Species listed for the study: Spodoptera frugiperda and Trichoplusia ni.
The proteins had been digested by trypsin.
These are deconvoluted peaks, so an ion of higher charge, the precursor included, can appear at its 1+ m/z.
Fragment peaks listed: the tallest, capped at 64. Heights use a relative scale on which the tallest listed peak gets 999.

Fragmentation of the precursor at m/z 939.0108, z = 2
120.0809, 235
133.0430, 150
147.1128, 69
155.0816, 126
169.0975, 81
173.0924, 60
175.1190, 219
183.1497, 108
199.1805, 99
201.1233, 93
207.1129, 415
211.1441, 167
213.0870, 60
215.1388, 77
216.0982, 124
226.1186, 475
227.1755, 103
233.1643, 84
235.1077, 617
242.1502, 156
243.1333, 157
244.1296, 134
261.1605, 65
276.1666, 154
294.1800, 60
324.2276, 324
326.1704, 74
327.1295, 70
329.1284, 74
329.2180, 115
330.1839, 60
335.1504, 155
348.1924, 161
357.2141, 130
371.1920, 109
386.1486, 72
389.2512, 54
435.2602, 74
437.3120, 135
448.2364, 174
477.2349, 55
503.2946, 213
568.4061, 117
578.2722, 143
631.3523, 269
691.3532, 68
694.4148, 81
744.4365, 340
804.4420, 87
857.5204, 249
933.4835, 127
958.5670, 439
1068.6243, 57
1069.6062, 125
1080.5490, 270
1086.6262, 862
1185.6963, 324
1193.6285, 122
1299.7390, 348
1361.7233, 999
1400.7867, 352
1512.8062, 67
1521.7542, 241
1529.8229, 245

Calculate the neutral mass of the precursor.
The expression (m/z − 1.00728) × 2 evaluates to 1876.007 Da.

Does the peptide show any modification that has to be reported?
Modifications to report: none.

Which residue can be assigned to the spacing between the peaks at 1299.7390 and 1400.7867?
Peak-to-peak difference 101.0477; matches threonine (T), residue mass 101.0477.

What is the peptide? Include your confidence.
- SFIETNVQTLLQNITR (confident)

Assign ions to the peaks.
[(120.08, "immonium F"), (175.12, "y1"), (199.18, "internal LL-CO"), (207.11, "a2"), (215.14, "internal TL"), (216.10, "internal TN"), (227.18, "internal LL"), (233.16, "internal FI-CO"), (235.11, "b2"), (242.15, "internal LQ"), (243.13, "internal IE"), (261.16, "internal FI"), (276.17, "y2"), (330.18, "b3-H2O"), (348.19, "b3"), (389.25, "y3"), (477.23, "b4"), (503.29, "y4"), (631.35, "y5"), (744.44, "y6"), (857.52, "y7"), (958.57, "y8"), (1068.62, "y9-H2O"), (1069.61, "y9-NH3"), (1086.63, "y9"), (1185.70, "y10"), (1299.74, "y11"), (1400.79, "y12"), (1512.81, "y13-NH3"), (1529.82, "y13")]

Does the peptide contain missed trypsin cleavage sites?
It has none.

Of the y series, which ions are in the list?
y1, y2, y3, y4, y5, y6, y7, y8, y9, y10, y11, y12 and y13.

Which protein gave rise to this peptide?
Conserved oligomeric Golgi complex subunit 1 (LOC118274151, A0A9R0EAL7, Spodoptera frugiperda), residues 352 to 367 (not unique: other genes encoding it, 2).

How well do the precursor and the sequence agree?
The mass error is +0.9 ppm, as the calculated m/z is 939.0100.